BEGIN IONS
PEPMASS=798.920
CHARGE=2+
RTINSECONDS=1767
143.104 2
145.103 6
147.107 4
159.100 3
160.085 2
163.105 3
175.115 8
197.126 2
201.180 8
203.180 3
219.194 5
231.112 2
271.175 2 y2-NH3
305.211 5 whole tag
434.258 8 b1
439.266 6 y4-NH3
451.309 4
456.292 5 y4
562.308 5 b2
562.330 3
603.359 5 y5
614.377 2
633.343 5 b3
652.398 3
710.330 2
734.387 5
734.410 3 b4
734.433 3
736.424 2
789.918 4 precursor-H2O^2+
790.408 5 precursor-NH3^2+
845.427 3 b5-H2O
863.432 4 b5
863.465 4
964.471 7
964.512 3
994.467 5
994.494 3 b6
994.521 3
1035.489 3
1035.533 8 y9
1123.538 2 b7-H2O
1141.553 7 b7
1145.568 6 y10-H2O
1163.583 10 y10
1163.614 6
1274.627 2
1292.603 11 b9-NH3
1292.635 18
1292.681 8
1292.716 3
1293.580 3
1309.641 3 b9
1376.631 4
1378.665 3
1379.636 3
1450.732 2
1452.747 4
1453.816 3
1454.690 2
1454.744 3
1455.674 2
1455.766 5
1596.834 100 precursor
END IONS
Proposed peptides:
- (+304.21)-EQATEMFPALR, 99%
Modified residues: an iTRAQ 8-plex tag on the N-terminus | Monoisotopic mass: 1595.8284 Da | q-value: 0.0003 | Order not shown by the fragments: P8-A9, L10-R11

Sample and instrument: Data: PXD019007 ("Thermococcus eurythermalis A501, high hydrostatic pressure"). The biological material was derived from Thermococcus eurythermalis. The sample: strain: A501; material: cells; medium: Thermococcales rich medium; genome: CP008887-CP008888. Proteolytic enzyme: trypsin. For these measurements the instrument was TripleTOF 5600.